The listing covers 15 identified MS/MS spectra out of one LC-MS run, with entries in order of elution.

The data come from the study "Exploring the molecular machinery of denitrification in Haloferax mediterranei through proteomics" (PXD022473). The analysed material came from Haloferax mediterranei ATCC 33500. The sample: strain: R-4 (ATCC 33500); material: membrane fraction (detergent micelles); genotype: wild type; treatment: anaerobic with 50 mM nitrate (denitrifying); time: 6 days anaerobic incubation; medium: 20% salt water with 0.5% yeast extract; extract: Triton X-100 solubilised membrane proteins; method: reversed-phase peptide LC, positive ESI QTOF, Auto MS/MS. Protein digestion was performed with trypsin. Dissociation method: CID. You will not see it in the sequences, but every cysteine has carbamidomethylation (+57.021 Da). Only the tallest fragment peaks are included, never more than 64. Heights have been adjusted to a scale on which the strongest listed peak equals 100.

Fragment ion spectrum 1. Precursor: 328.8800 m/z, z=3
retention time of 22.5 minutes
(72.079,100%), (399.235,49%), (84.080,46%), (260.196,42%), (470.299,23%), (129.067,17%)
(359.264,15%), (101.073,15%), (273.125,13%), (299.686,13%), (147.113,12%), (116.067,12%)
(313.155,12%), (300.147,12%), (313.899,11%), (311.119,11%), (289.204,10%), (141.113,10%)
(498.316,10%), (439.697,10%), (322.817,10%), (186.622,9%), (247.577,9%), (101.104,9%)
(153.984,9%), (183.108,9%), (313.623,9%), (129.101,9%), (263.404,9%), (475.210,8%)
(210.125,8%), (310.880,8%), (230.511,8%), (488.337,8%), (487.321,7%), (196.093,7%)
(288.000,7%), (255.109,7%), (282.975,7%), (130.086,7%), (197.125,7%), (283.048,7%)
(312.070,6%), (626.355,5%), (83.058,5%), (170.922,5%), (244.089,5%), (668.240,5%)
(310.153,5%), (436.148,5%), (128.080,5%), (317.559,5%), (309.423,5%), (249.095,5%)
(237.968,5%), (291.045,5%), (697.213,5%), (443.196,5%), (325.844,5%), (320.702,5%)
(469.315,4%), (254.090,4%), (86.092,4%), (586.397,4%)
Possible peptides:
#1 KQAAVQVLK, 99%
From protein: Extracellular solute-binding protein (rbsB-2, I3R826); Species: Haloferax mediterranei; Precursor neutral mass: 983.618 Da
Matched peaks: imm V = 72.079 | b_4 = 399.235 | imm K-NH3 = 84.080 | y_2 = 260.196 | y_4-NH3 = 470.299 | y_3 = 359.264 | y_1 = 147.113 | y_1-H2O = 129.101 | y_4 = 487.321 | y_1-NH3 = 130.086 | b_6 = 626.355 | y_6-NH3²⁺ = 320.702 | y_4-H2O = 469.315 | y_5 = 586.397

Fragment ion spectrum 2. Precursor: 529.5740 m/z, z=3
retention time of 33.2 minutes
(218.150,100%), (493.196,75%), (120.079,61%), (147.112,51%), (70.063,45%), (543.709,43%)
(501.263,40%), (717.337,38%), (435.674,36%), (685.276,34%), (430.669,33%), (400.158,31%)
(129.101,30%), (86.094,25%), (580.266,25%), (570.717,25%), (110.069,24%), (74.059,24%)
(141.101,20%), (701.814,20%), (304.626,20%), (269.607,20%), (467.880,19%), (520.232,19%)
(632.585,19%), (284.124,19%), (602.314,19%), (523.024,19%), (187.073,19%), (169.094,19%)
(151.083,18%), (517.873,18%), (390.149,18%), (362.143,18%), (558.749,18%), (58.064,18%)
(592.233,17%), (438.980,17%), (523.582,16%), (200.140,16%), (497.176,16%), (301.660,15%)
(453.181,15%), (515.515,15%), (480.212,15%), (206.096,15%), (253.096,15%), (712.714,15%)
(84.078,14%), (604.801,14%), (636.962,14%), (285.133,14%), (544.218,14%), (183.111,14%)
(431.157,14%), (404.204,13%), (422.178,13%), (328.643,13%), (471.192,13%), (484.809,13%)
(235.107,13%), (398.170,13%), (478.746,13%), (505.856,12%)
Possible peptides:
#1 GEHFHDFDTPADAK, 90%
From protein: FAD-binding protein (HFX_1807, I3R5K1); Species: Haloferax mediterranei; Precursor neutral mass: 1585.700 Da
Matched peaks: y_2 = 218.150 | b_8²⁺ = 493.196 | imm F = 120.079 | y_1 = 147.112 | imm P = 70.063 | b_9²⁺ = 543.709 | y_5 = 501.263 | y_7 = 717.337 | b_7²⁺ = 435.674 | b_12²⁺ = 685.276 | internal FHD = 400.158 | y_1-H2O = 129.101 | imm H = 110.069 | y_1²⁺ = 74.059 | b_5²⁺ = 304.626 | internal PAD = 284.124 | y_6 = 602.314 | b_2 = 187.073 | b_6²⁺ = 362.143 | y_10²⁺ = 558.749 | b_10²⁺ = 592.233 | y_2-H2O = 200.140 | y_6²⁺ = 301.660 | b_4-H2O = 453.181 | internal HF = 285.133 | y_4 = 404.204 | b_4 = 471.192

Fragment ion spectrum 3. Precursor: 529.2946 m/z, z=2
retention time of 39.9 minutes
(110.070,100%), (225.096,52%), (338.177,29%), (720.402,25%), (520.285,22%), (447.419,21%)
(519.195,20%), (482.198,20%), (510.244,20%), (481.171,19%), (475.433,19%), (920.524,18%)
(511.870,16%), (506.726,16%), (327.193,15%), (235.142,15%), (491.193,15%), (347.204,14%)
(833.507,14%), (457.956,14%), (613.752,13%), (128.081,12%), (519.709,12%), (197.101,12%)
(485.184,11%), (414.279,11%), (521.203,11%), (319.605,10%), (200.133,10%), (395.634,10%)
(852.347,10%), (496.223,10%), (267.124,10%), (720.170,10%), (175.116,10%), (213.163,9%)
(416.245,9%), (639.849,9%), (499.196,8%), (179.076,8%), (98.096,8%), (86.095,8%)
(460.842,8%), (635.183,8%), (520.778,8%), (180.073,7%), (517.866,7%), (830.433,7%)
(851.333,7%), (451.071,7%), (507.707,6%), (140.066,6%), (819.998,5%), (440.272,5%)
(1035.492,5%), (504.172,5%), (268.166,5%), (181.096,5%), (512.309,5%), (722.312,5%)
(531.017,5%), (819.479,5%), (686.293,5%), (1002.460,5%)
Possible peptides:
#1 HSIPTLAYR, 95%
From protein: MBL fold metallo-hydrolase (elaC, I3R891); Species: Haloferax mediterranei; Precursor neutral mass: 1056.575 Da
Matched peaks: imm H = 110.070 | b_2 = 225.096 | b_3 = 338.177 | b_7 = 720.402 | precursor-H2O²⁺ = 520.285 | y_8 = 920.524 | a_2 = 197.101 | y_1 = 175.116 | imm L/I = 86.095 | precursor-NH3²⁺ = 520.778

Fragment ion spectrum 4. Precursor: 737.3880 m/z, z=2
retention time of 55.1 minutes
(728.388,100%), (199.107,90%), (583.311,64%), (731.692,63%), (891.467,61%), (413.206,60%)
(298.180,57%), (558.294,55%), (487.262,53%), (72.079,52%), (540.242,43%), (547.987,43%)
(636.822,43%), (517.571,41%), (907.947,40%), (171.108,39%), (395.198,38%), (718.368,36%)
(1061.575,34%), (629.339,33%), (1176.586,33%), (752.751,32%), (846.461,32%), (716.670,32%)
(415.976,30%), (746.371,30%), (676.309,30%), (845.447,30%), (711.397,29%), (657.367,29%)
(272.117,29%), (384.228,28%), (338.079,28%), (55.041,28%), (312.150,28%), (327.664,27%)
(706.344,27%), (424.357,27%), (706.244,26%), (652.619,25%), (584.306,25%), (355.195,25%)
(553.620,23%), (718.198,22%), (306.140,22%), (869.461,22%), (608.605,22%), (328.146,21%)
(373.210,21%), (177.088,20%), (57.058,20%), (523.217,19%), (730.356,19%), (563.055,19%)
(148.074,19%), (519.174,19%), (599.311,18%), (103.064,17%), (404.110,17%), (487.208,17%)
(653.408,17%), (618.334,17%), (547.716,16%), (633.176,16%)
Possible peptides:
#1 TPVDGLYVAAPSGAR, 99%
Precursor neutral mass: 1472.761 Da
Matched peaks: precursor-H2O²⁺ = 728.388 | b_2 = 199.107 | b_6 = 583.311 | y_9 = 891.467 | b_4 = 413.206 | b_3 = 298.180 | y_6 = 558.294 | y_5 = 487.262 | imm V = 72.079 | b_4-H2O = 395.198 | y_11 = 1061.575 | y_7 = 629.339 | y_12 = 1176.586 | b_7 = 746.371 | b_8 = 845.447

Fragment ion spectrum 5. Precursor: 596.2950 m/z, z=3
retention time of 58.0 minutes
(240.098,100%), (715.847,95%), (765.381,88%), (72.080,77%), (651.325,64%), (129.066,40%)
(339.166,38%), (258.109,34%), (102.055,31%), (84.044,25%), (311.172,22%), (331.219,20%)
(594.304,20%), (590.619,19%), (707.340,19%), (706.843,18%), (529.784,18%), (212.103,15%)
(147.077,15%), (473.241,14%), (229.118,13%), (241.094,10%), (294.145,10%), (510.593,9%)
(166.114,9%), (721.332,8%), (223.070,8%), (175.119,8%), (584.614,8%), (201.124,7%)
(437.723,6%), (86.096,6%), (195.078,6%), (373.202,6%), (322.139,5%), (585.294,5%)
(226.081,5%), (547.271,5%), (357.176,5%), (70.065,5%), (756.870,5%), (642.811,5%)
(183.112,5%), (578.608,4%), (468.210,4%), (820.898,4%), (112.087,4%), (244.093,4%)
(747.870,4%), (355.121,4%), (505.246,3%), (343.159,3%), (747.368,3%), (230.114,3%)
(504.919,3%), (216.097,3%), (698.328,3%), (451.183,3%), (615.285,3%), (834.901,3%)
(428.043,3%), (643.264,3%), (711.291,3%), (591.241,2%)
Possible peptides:
#1 EQVENELAELEGDRR, 99%
From protein: A-type ATP synthase subunit E (atpE, I3R1C8); Species: Haloferax mediterranei; Precursor neutral mass: 1785.863 Da
Matched peaks: b_2-H2O = 240.098 | y_12²⁺ = 715.847 | y_13²⁺ = 765.381 | imm V = 72.080 | y_11²⁺ = 651.325 | b_3-H2O = 339.166 | b_2 = 258.109 | a_1 = 102.055 | imm E-H2O = 84.044 | y_2 = 331.219 | y_10²⁺ = 594.304 | precursor-NH3³⁺ = 590.619 | y_12-NH3²⁺ = 707.340 | y_12-H2O²⁺ = 706.843 | y_9²⁺ = 529.784 | y_8²⁺ = 473.241 | internal VE = 229.118 | y_13³⁺ = 510.593 | y_2²⁺ = 166.114 | y_1 = 175.119 | internal VE-CO = 201.124 | y_7²⁺ = 437.723 | imm L/I = 86.096 | y_6²⁺ = 373.202 | y_10-H2O²⁺ = 585.294 | internal EN-H2O = 226.081 | b_3 = 357.176 | y_13-NH3²⁺ = 756.870 | y_11-NH3²⁺ = 642.811 | b_4-H2O = 468.210 | y_14-NH3²⁺ = 820.898 | imm R-NH3 = 112.087 | internal EN = 244.093 | internal VEN = 343.159 | a_2 = 230.114 | internal EN-CO = 216.097 | y_5-NH3 = 615.285 | b_6-H2O = 711.291

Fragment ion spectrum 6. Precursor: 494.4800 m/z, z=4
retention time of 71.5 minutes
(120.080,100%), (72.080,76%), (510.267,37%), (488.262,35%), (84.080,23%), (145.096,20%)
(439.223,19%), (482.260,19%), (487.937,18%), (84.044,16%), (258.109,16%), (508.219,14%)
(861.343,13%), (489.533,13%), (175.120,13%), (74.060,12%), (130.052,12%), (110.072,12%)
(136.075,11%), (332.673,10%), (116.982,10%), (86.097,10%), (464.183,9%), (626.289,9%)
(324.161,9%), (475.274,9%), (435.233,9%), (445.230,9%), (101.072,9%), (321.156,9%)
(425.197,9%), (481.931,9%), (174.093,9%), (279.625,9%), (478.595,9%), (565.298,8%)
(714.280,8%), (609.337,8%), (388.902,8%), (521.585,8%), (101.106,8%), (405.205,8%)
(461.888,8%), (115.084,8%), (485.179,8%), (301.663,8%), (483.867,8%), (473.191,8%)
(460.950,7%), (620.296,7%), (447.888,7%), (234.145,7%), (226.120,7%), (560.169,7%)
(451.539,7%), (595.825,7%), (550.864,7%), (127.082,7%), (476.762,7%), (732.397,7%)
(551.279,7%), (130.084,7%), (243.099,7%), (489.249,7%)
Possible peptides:
#1 FHNGEEFTAADFVATYR, 90%
From protein: ABC transporter substrate-binding protein (oppA, I3R270); Species: Haloferax mediterranei; Precursor neutral mass: 1973.891 Da
Matched peaks: imm F = 120.080 | imm V = 72.080 | y_4 = 510.267 | y_3 = 439.223 | imm E-H2O = 84.044 | internal AAD = 258.109 | b_9-H2O²⁺ = 508.219 | b_7 = 861.343 | y_1 = 175.120 | imm T = 74.060 | imm H = 110.072 | imm Y = 136.075 | y_2-NH3 = 321.156 | b_6 = 714.280 | y_5 = 609.337 | b_8-NH3²⁺ = 473.191

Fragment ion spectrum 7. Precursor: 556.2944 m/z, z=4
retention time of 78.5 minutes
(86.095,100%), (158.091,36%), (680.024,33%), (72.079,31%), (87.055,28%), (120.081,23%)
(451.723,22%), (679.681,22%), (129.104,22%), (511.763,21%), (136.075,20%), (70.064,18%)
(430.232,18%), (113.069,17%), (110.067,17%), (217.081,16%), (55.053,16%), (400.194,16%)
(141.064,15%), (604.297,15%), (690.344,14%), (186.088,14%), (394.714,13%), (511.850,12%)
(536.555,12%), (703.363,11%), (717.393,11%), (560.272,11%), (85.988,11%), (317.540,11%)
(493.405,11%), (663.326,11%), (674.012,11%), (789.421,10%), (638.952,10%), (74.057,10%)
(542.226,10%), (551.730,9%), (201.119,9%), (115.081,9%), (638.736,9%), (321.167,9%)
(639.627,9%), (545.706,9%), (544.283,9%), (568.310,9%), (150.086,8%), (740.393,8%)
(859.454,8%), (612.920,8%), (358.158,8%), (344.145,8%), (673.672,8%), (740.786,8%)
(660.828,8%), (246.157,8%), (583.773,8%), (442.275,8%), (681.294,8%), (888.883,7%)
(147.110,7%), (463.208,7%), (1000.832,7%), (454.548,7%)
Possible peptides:
#1 NAFRPGTVDELYAALDDARK, 90%
From protein: 1,4-dihydroxy-2-naphthoyl-CoA synthase (menB, I3R4S7); Species: Haloferax mediterranei; Precursor neutral mass: 2221.148 Da
Matched peaks: imm L/I = 86.095 | a_2 = 158.091 | imm V = 72.079 | a_1 = 87.055 | imm F = 120.081 | y_18³⁺ = 679.681 | y_9²⁺ = 511.763 | imm Y = 136.075 | imm P = 70.064 | y_8²⁺ = 430.232 | y_5 = 604.297 | y_12²⁺ = 690.344 | b_2 = 186.088 | y_7²⁺ = 394.714 | y_19³⁺ = 703.363 | y_6 = 717.393 | y_10²⁺ = 568.310 | y_8 = 859.454 | internal DEL = 358.158 | internal VDE = 344.145 | y_1 = 147.110

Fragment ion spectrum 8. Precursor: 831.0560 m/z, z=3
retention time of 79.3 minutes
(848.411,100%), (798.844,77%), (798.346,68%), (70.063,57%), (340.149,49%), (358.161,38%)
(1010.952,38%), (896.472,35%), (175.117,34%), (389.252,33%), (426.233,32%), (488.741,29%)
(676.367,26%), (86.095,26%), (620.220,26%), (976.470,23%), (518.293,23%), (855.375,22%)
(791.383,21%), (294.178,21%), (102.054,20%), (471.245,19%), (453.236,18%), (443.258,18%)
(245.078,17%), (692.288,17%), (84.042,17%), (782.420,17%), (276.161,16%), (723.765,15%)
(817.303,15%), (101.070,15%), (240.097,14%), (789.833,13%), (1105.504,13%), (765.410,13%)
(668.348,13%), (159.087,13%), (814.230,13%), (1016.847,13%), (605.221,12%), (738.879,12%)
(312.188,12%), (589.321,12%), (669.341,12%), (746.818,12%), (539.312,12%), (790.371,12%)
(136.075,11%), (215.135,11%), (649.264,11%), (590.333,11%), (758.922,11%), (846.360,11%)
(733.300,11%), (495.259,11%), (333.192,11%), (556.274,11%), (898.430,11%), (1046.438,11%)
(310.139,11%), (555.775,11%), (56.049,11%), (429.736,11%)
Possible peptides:
#1 ELDLPTLNPDYDEQGDSAELTR, 99%
From protein: FMN reductase (ssuE1, I3R8J6); Species: Haloferax mediterranei; Precursor neutral mass: 2490.146 Da
Matched peaks: y_8 = 848.411 | y_14²⁺ iso1 = 798.844 | y_14²⁺ = 798.346 | imm P = 70.063 | b_3-H2O = 340.149 | b_3 = 358.161 | y_18²⁺ = 1010.952 | b_8 = 896.472 | y_1 = 175.117 | y_3 = 389.252 | internal PTLN = 426.233 | y_9²⁺ = 488.741 | y_6 = 676.367 | imm L/I = 86.095 | internal PDYDE = 620.220 | y_9 = 976.470 | y_4 = 518.293 | y_15²⁺ = 855.375 | y_7 = 791.383 | a_1 = 102.054 | b_4 = 471.245 | b_4-H2O = 453.236 | internal DE = 245.078 | b_7 = 782.420 | imm Q = 101.070 | y_14-NH3²⁺ = 789.833 | y_10 = 1105.504 | y_5 = 589.321 | b_6 = 669.341 | imm Y = 136.075 | a_2 = 215.135 | y_15-H2O²⁺ = 846.360

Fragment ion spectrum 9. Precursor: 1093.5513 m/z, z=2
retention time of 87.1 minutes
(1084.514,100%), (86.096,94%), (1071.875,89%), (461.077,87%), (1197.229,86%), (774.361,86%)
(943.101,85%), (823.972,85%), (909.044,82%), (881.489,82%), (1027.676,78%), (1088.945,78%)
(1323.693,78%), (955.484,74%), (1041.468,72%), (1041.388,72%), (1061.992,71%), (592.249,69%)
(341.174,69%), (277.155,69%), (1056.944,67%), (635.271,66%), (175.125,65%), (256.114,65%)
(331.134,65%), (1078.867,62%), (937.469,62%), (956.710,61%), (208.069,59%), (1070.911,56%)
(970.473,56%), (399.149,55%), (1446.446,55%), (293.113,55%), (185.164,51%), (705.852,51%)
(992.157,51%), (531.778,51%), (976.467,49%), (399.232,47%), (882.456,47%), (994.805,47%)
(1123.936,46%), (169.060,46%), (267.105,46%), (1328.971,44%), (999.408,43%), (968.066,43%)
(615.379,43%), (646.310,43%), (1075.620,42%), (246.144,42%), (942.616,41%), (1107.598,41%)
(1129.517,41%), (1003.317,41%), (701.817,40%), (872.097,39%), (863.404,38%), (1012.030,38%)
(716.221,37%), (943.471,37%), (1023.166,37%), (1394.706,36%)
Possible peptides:
#1 YIEGETVADVLDHEEVVLR, 90%
From protein: Acetyl transferase (hat-1, I3R862); Species: Haloferax mediterranei; Precursor neutral mass: 2185.088 Da
Matched peaks: imm L/I = 86.096 | b_7-H2O = 774.361 | y_7 = 881.489 | y_11 = 1323.693 | y_17²⁺ = 955.484 | b_2 = 277.155 | y_16-NH3²⁺ = 882.456 | y_5 = 615.379 | b_8 = 863.404 | y_18²⁺ = 1012.030 | y_12 = 1394.706

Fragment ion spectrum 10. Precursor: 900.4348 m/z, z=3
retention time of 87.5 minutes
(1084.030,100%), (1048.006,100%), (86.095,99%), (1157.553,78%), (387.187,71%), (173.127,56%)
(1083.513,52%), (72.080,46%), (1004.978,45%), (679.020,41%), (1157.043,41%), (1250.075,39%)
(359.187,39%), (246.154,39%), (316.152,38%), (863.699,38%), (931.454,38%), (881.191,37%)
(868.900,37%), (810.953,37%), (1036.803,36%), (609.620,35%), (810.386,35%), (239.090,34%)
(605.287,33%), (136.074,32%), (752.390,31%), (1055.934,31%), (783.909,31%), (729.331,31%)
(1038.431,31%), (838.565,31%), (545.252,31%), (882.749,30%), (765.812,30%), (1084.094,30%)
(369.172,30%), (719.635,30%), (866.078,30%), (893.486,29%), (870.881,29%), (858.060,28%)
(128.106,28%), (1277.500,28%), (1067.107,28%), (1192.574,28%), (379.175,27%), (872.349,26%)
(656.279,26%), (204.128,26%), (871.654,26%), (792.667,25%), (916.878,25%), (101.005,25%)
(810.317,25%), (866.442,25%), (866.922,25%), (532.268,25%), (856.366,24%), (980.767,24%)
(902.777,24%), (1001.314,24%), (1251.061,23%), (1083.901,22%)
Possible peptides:
#1 VTDAFASFELDDAERPVVAAAYDAR, 90%
From protein: Tryptophan--tRNA ligase (trpS, I3R8P9); Species: Haloferax mediterranei; Precursor neutral mass: 2698.283 Da
Matched peaks: y_19²⁺ = 1048.006 | imm L/I = 86.095 | y_21²⁺ iso1 = 1157.553 | b_4 = 387.187 | a_2 = 173.127 | y_20²⁺ = 1083.513 | imm V = 72.080 | y_21²⁺ = 1157.043 | y_23²⁺ = 1250.075 | y_2 = 246.154 | b_3 = 316.152 | b_6 = 605.287 | imm Y = 136.074 | y_14²⁺ = 752.390 | b_4-H2O = 369.172 | y_22²⁺ = 1192.574 | y_16²⁺ = 866.442

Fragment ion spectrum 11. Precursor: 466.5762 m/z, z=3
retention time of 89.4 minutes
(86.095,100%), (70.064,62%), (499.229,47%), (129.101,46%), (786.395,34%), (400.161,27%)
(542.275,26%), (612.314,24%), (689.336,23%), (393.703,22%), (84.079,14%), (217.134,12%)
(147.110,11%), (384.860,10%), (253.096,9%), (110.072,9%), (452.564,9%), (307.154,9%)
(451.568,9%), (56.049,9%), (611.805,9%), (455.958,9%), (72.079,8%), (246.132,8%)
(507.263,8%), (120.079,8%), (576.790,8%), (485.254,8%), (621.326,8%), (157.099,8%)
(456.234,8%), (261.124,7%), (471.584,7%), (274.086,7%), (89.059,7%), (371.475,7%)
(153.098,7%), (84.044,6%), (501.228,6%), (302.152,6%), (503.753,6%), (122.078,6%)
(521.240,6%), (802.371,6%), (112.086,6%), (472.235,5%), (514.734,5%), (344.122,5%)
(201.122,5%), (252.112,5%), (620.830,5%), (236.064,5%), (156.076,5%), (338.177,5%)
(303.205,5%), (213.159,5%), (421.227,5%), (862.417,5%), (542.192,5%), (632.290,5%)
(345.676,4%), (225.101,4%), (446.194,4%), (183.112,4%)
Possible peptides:
#1 HDFVIPFGFYR, 90%
From protein: Methyltransferase domain-containing protein (C439_06805, M0J3F6); Species: Haloferax mediterranei; Precursor neutral mass: 1396.707 Da
Matched peaks: imm L/I = 86.095 | imm P = 70.064 | b_4 = 499.229 | y_6 = 786.395 | b_3 = 400.161 | y_4 = 542.275 | b_5 = 612.314 | y_5 = 689.336 | y_6²⁺ = 393.703 | b_2 = 253.096 | imm H = 110.072 | imm V = 72.079 | imm F = 120.079 | y_3 = 485.254 | internal PFG = 302.152 | imm R-NH3 = 112.086 | y_2 = 338.177 | internal VI = 213.159 | a_2 = 225.101

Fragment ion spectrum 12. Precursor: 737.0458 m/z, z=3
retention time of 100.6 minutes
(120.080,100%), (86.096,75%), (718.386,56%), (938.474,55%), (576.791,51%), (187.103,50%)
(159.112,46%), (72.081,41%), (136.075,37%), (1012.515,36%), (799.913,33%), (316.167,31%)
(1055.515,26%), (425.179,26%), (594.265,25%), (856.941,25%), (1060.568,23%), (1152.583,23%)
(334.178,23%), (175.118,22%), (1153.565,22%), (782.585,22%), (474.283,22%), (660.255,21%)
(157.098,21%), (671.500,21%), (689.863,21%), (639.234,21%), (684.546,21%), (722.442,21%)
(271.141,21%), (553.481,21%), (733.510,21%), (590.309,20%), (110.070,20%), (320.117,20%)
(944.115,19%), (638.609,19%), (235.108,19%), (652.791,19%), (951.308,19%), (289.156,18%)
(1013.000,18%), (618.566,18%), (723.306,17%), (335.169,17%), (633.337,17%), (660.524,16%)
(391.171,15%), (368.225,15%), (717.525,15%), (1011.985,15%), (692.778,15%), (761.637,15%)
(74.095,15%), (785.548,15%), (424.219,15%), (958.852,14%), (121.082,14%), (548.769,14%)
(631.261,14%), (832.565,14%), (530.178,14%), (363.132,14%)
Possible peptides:
#1 VSFYNYGLLPEHSLDWIR, 99%
From protein: Uncharacterized protein (HFX_6187, I3RAQ1); Species: Haloferax mediterranei; Precursor neutral mass: 2208.116 Da
Matched peaks: imm F = 120.080 | imm L/I = 86.096 | y_12²⁺ = 718.386 | y_15²⁺ = 938.474 | y_9²⁺ = 576.791 | a_2 = 159.112 | imm V = 72.081 | imm Y = 136.075 | y_13²⁺ = 799.913 | b_3-H2O = 316.167 | y_8 = 1055.515 | internal FYN = 425.179 | b_5-NH3 = 594.265 | y_14²⁺ = 856.941 | y_9 = 1152.583 | b_3 = 334.178 | y_1 = 175.118 | y_3 = 474.283 | imm H = 110.070 | internal SF = 235.108 | y_10²⁺ = 633.337 | imm F iso1 = 121.082

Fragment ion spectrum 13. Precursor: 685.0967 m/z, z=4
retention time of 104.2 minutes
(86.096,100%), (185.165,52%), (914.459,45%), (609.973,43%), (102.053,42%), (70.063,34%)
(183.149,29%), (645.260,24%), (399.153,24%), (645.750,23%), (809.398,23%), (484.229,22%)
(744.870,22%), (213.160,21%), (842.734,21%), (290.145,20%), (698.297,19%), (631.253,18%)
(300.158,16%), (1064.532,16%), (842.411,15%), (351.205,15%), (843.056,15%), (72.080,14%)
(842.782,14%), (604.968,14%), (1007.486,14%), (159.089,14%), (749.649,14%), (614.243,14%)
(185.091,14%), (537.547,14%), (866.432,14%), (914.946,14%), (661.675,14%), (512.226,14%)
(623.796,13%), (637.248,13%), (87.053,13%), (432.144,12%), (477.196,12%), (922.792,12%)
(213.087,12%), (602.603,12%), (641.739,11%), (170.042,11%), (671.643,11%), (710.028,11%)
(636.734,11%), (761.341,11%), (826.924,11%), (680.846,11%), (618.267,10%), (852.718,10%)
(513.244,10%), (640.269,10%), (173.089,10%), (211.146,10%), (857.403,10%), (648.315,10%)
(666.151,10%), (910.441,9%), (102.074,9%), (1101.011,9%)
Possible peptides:
#1 IVPDDALGEPLEEIRTEVNELDDR, 90%
From protein: A-type ATP synthase subunit I (atpI, I3R1C6); Species: Haloferax mediterranei; Precursor neutral mass: 2736.358 Da
Matched peaks: imm L/I = 86.096 | a_2 = 185.165 | y_15²⁺ = 914.459 | y_15³⁺ = 609.973 | imm E = 102.053 | imm P = 70.063 | internal PDDA = 399.153 | y_13²⁺ = 809.398 | y_12²⁺ = 744.870 | b_2 = 213.160 | y_2 = 290.145 | y_22³⁺ = 842.411 | imm V = 72.080 | b_10 = 1007.486 | internal PD-CO = 185.091 | b_16-NH3²⁺ = 866.432 | y_10²⁺ = 623.796 | internal PD = 213.087 | y_6 = 761.341 | precursor-NH3⁴⁺ = 680.846 | y_14-NH3²⁺ = 857.403 | b_9 = 910.441

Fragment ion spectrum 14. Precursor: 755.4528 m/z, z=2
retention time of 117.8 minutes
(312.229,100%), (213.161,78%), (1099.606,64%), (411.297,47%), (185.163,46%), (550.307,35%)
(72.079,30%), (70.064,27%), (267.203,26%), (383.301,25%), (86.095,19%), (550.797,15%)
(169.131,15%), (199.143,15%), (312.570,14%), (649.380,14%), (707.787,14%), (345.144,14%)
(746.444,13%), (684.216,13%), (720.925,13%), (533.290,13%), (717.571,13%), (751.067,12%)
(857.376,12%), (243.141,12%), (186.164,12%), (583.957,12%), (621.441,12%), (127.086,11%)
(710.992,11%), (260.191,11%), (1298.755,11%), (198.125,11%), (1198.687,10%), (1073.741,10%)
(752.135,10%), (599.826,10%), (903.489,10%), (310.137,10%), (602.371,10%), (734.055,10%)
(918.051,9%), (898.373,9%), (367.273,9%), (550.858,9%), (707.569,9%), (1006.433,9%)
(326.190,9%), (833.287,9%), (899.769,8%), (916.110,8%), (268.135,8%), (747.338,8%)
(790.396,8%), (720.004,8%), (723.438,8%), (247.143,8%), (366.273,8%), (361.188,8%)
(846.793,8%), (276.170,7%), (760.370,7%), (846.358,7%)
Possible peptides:
#1 LVVVPVLAWTAWR, 99%
From protein: A24 family peptidase (pppA, I3R8U1); Species: Haloferax mediterranei; Precursor neutral mass: 1508.891 Da
Matched peaks: b_3 = 312.229 | b_2 = 213.161 | y_9 = 1099.606 | b_4 = 411.297 | a_2 = 185.163 | y_9²⁺ = 550.307 | imm V = 72.079 | imm P = 70.064 | a_4 = 383.301 | imm L/I = 86.095 | internal VV = 199.143 | y_11²⁺ = 649.380 | precursor-H2O²⁺ = 746.444 | y_4 = 533.290 | a_2 iso1 = 186.164 | y_10 = 1198.687 | y_7 = 903.489 | y_6 = 790.396

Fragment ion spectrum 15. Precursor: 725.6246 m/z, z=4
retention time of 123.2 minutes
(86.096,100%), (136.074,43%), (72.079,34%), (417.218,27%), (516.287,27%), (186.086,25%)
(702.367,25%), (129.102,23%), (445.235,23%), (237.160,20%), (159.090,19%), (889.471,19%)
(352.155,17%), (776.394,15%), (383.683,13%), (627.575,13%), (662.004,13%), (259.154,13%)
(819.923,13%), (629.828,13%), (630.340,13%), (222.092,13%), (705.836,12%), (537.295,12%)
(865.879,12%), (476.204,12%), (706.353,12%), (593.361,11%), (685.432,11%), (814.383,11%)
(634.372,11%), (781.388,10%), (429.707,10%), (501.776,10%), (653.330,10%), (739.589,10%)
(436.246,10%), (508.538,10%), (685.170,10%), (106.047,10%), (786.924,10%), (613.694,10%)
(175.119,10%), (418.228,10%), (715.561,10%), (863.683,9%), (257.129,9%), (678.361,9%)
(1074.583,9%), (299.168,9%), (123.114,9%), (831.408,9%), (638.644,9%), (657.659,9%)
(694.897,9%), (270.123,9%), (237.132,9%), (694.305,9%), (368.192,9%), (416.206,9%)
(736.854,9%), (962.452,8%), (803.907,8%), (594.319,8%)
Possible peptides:
#1 DVHVLPDILANAGGVTVSYFEWVQNR, 90%
From protein: Glutamate dehydrogenase (gdhA1, I3R4R5); Species: Haloferax mediterranei; Precursor neutral mass: 2898.469 Da
Matched peaks: imm L/I = 86.096 | imm Y = 136.074 | imm V = 72.079 | y_3 = 417.218 | y_4 = 516.287 | internal AN = 186.086 | y_5 = 702.367 | b_8²⁺ = 445.235 | imm W = 159.090 | b_8 = 889.471 | b_3 = 352.155 | b_7 = 776.394 | b_12²⁺ = 629.828 | y_11-H2O²⁺ = 705.836 | b_10²⁺ = 537.295 | y_6-NH3 = 814.383 | b_9²⁺ = 501.776 | b_8-H2O²⁺ = 436.246 | b_16²⁺ = 786.924 | y_1 = 175.119 | b_14-NH3²⁺ = 678.361 | internal LAN = 299.168 | y_6 = 831.408 | internal VH = 237.132 | y_6²⁺ = 416.206 | b_11²⁺ = 594.319